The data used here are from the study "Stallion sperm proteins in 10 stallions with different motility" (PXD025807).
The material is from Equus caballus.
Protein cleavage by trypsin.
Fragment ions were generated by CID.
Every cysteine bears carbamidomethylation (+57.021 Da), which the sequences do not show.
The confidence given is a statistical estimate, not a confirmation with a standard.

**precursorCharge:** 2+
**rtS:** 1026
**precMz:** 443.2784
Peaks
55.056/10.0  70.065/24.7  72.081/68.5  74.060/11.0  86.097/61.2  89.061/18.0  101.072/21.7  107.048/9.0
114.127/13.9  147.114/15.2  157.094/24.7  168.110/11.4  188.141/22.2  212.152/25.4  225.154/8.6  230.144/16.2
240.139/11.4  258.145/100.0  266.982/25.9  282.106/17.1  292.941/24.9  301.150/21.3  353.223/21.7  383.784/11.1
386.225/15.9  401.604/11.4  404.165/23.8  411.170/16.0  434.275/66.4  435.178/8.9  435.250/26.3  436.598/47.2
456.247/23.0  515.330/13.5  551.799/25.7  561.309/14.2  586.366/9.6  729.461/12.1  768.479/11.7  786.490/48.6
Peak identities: 72.08: imm V, 74.06: imm T, 86.10: imm L/I, 101.07: imm Q, 258.15: b3, 434.28: p-H2O++, 515.33: y4, 729.46: y6, 768.48: y7-H2O, 786.49: y7
Interpretation: VGTLQVLR
Estimated confidence: confident
Modifications: none
Calculated monoisotopic mass: 884.5444 Da
Mass error: -2.4 ppm
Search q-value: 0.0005
Source protein: Maestro heat like repeat family member 1 (MROH1, A0A9L0QY36)
Protein positions: 367-374
Order not fixed by the main ion series: Q5-R8